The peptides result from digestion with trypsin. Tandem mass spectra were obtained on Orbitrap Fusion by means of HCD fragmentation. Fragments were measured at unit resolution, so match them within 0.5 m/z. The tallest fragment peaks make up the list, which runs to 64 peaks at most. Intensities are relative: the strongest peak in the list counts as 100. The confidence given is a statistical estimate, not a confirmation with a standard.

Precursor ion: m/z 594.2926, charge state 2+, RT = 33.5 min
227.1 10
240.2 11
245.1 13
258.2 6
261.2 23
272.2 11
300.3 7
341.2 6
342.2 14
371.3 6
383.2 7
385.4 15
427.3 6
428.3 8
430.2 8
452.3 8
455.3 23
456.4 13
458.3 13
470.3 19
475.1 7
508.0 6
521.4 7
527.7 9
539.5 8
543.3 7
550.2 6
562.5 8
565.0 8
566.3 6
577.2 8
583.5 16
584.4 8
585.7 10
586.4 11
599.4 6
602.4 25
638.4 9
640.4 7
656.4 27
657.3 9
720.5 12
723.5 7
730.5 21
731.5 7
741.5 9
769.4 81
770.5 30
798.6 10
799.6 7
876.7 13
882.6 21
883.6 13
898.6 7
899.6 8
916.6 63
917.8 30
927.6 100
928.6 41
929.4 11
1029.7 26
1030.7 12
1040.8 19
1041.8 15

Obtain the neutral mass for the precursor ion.
With 1.00728 as the proton mass, (m/z − 1.00728) × 2 = 1186.571 Da.

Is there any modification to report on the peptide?
No reportable modification.

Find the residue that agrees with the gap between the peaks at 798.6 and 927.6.
The spacing comes out at 129.0. That corresponds to glutamate (E), residue mass 129.0.

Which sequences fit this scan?
* SALGEKPDEIE	0.99

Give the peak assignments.
261.2 = y2, 272.2 = b3, 458.3 = b5, 586.4 = b6, 602.4 = y5, 730.5 = y6, 731.5 = y6 iso1, 798.6 = b8, 898.6 = y8-H2O, 916.6 = y8, 917.8 = y8 iso1, 927.6 = b9, 928.6 = b9 iso1, 1029.7 = y9, 1030.7 = y9 iso1, 1040.8 = b10, 1041.8 = b10 iso1

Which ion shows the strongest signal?
m/z 927.6 is b9: the first 9 residues (SALGEKPDE), charge 1+.